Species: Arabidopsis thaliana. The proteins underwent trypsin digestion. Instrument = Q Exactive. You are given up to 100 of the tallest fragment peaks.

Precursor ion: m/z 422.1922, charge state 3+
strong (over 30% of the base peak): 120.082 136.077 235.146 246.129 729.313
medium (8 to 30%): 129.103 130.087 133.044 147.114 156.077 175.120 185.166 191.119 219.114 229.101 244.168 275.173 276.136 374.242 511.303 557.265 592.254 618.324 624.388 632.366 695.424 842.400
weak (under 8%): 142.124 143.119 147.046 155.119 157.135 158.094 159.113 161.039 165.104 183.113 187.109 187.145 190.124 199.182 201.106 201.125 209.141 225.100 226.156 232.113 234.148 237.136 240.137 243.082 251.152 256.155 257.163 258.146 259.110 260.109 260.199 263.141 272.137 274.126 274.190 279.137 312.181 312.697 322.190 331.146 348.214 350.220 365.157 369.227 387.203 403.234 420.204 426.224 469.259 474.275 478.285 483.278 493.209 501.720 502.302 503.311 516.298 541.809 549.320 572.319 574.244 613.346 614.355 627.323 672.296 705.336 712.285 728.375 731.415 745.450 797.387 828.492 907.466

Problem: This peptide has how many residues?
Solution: The peptide is 10 residues long.

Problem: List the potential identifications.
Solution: YVC(cam)LGDMNRH
Confidence: 0.99

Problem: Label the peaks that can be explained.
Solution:
136.077 Y immonium
729.313 y6
235.146 a2
557.265 y4
842.400 y7
133.044 C(cam) immonium
156.077 y1
426.224 y3
672.296 y5
365.157 y6++
263.141 b2
712.285 y6-NH3
493.209 y8-NH3++
501.720 y8++
331.146 int C(cam)LG
279.137 y4++
312.181 y2

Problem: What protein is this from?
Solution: Succinate-semialdehyde dehydrogenase, mitochondrial (ALDH5F1, Q9SAK4), residues 519 to 528; number of other genes with the same peptide: 2.

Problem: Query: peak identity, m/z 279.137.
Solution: The annotation at m/z 279.137 is y4++, which stands for the last 4 residues (MNRH), charge 2+.